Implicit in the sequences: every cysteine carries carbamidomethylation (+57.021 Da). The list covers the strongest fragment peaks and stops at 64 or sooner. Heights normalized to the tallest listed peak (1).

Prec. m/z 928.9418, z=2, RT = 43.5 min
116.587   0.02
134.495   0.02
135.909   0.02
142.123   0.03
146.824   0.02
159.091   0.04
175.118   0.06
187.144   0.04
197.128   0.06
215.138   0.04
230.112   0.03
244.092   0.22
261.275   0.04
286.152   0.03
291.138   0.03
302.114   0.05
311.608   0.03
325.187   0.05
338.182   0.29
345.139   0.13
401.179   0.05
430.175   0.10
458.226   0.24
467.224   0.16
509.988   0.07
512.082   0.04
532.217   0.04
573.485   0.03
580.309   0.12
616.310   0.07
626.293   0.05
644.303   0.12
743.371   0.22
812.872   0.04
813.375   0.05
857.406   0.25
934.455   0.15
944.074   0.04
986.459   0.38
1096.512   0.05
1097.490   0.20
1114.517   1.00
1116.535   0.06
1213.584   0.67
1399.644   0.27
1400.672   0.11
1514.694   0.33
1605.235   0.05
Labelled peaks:
y1 175.118
y2 338.182
y3 467.224
y4 580.309
y6 857.406
y7 986.459
y9 1213.584
y11 1514.694
b2 215.138
b4 458.226
b5 644.303
b6 743.371
b9 1114.517
y12-H2O^2+ 812.872
b2-H2O 197.128
b3-H2O 325.187
b5-H2O 626.293
b9-H2O 1096.512
b9-NH3 1097.490
a2 187.144
a5 616.310
TQ internal 230.112
QD internal 244.092
DW internal 302.114
TQD internal 345.139
DWV internal 401.179
QDW internal 430.175
W immonium 159.091
y12-H2O^2+ isotope 813.375
Proposed peptides: {"LTQDWVQENYLEYR": "almost certain, 99%"}
Mods: none | Formula: C84H121N21O27 | Calculated monoisotopic mass: 1855.8741 Da | Share of listed intensity explained: 83% | Cleavages seen: 12 of 13 | Observed mass: 1855.869 Da

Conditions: The sample was prepared from Homo sapiens. Peptide fragmentation: HCD.